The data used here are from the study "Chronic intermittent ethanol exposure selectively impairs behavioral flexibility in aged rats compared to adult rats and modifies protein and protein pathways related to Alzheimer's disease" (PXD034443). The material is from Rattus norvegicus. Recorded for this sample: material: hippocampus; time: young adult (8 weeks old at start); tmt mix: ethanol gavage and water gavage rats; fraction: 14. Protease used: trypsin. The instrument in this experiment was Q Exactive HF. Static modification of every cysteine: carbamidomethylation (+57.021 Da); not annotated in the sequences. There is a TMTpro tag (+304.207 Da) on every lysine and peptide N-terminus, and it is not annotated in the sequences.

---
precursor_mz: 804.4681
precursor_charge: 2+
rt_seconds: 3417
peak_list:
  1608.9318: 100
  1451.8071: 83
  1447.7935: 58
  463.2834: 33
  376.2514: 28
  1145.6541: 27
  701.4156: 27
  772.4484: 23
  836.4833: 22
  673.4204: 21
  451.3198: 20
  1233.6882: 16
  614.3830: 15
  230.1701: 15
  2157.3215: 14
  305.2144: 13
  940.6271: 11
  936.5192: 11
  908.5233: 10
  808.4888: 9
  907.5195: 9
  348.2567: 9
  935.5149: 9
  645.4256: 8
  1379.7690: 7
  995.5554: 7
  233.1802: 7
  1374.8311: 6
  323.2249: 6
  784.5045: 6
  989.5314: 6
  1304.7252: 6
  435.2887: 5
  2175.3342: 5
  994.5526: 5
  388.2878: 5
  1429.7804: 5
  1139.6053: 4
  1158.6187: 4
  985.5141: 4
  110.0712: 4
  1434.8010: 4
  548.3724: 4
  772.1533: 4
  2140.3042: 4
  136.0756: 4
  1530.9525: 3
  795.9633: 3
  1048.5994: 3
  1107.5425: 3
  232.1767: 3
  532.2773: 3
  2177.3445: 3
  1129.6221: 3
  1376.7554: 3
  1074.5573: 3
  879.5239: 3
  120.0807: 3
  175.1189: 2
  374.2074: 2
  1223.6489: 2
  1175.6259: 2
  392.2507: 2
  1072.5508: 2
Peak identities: 451.3198 = y1, 614.3830 = y2, 701.4156 = y3, 772.4484 = y4, 935.5149 = y5, 1048.5994 = y6, 1145.6541 = y7, 376.2514 = b1, 463.2834 = b2, 673.4204 = b4, 836.4833 = b5, 907.5195 = b6, 994.5526 = b7, 1139.6053 = b8-H2O, 348.2567 = a1, 435.2887 = a2, 645.4256 = a4, 808.4888 = a5, 879.5239 = a6, 374.2074 = internal PLY, 532.2773 = internal PLYAS, 136.0756 = immonium Y, 305.2144 = intact tag, 908.5233 = b6 isotope
Likeliest peptide: ASPLYASYK
Estimated confidence: 99%
Lower-ranked matches: n/a
Theoretical neutral mass: 1606.9216 Da; Precursor mass error: +0.0 ppm; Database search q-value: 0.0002; Protein's organism: Rattus norvegicus; Observed mass: 1606.922 Da; Residues whose order the peaks leave open: none